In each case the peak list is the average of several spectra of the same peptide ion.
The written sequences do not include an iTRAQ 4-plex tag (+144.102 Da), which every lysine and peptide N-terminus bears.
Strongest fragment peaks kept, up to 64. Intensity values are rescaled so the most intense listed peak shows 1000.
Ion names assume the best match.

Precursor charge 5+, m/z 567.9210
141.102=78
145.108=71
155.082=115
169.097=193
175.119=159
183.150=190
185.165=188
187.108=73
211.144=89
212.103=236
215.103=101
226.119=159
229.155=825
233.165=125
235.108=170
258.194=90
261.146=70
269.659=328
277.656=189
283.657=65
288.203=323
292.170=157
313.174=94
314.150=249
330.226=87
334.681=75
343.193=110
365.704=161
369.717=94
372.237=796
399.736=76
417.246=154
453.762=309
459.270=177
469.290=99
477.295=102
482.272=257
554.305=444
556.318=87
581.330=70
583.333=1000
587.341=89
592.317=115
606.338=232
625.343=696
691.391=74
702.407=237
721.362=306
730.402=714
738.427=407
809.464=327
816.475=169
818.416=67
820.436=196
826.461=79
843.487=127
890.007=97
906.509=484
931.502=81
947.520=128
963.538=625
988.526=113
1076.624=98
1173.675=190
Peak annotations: y1 at 175.119; y2 at 288.203; y3 at 417.246; y4 at 554.305; y4++ at 277.656; y5 at 625.343; y5++ at 313.174; y6 at 738.427; y6++ at 369.717; y7 at 809.464; y8 at 906.509; y8++ at 453.762; y9 at 963.538; y9++ at 482.272; y10 at 1076.624; y11 at 1173.675; y11++ at 587.341; y14++ at 816.475; y15++ at 890.007; y16++ at 947.520; b1 at 258.194; b2 at 372.237; b3 at 469.290; b4 at 583.333; b5 at 730.402; b6 at 843.487; b6-NH3 at 826.461; a5 at 702.407; int. PA-CO at 141.102; int. GP at 155.082; int. PA at 169.097; int. PL-CO at 183.150; int. VD-CO at 187.108; int. PL at 211.144; int. NP at 212.103; int. VD at 215.103; int. GPA at 226.119; int. GK at 330.226; int. GKE at 459.270; int. FGK at 477.295; int. GKEP at 556.318; int. DFGK at 592.317; int. FGKE at 606.338; tag ion at 145.108
ID: LNPNFLVDFGKEPLGPALAHELR, 0.99
Share of listed intensity explained: 75%

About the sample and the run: Sampled organism(s): Plasmodium falciparum. Fragmentation used: HCD.